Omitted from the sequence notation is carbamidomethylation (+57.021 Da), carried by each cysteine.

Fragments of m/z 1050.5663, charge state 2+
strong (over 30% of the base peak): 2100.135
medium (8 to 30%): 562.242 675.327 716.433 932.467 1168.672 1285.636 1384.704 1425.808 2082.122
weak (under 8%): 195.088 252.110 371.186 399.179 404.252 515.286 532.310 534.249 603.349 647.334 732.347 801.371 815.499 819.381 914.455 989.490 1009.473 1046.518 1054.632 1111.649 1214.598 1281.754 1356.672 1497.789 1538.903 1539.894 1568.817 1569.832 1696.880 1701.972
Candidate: HGGFYLGSIGGPAAVLAQGSIK
Confidence: confident, 99%
PTMs: none; Theoretical neutral mass: 2099.1164 Da; Error: +0.8 ppm; Matched intensity: 95%; Cleavages seen: 16 of 21; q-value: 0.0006; Measured neutral mass: 2099.118 Da; Residues the ladder does not order: H1-G2, P12-A13, G19-K22
Identified fragments: 195.088 is b2, 252.110 is b3, 371.186 is a4, 399.179 is b4, 404.252 is y4, 515.286 is y5-NH3, 532.310 is y5, 534.249 is a5, 562.242 is b5, 603.349 is y6, 647.334 is a6, 675.327 is b6, 716.433 is y7, 732.347 is b7, 801.371 is b8-H2O, 815.499 is y8, 819.381 is b8, 914.455 is b9-H2O, 932.467 is b9, 989.490 is b10, 1046.518 is b11, 1054.632 is y11, 1111.649 is y12, 1168.672 is y13, 1214.598 is b13, 1281.754 is y14, 1285.636 is b14, 1384.704 is b15, 1425.808 is y16, 1497.789 is b16, 1538.903 is y17, 1539.894 is y17 isotope, 1568.817 is b17, 1569.832 is b17 isotope, 1696.880 is b18, 1701.972 is y18, 2100.135 is p

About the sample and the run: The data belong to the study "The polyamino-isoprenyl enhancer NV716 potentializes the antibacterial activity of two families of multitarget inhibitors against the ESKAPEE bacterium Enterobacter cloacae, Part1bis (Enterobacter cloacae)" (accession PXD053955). Taxon: Enterobacter cloacae. Experimental condition: strain: ATCC 23355; material: cell lysate; extract: streptavidin enrichment of click-labelled proteins. The proteins were cleaved with trypsin. Spectrometer: Q Exactive Plus. Where isotope peaks gave a fragment's charge, it was converted to its singly charged m/z.